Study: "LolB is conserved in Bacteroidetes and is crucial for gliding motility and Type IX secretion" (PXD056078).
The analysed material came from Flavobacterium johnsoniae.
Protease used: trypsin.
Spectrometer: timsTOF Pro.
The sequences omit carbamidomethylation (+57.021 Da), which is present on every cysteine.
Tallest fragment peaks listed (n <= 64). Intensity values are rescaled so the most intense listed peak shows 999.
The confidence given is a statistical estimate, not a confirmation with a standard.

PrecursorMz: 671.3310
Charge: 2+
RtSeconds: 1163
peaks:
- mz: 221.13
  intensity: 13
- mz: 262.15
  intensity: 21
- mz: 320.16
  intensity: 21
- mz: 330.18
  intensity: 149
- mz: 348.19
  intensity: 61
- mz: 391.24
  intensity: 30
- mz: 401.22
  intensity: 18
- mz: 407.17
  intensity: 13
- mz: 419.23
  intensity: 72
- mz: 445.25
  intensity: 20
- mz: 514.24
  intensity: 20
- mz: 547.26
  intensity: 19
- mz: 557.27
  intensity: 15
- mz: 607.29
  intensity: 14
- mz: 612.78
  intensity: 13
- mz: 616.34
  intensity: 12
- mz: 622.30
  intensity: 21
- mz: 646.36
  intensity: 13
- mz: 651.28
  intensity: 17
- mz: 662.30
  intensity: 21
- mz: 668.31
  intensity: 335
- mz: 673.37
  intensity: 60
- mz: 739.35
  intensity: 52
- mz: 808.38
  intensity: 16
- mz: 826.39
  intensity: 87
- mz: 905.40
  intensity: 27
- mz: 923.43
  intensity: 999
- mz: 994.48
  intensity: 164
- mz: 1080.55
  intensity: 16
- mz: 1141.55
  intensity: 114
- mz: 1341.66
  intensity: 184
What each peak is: [(262.15, "y2"), (320.16, "int(TFA)"), (330.18, "b3-H2O"), (348.19, "b3"), (391.24, "a4"), (401.22, "b4-H2O"), (407.17, "int(PGHD)"), (419.23, "b4"), (514.24, "y4"), (612.78, "y12-H2O++"), (651.28, "y6-NH3"), (668.31, "y6"), (739.35, "y7"), (808.38, "y8-H2O"), (826.39, "y8"), (923.43, "y9"), (994.48, "y10"), (1141.55, "y11"), (1341.66, "prec")]
Peptide: VTFAPSAPGHDSR
Confidence: firm
Mods: none; Formula: C58H88N18O19; Calculated mass: 1340.6473 Da; Backbone bonds with an ion: 8 of 12; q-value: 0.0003; Neutral mass: 1340.647 Da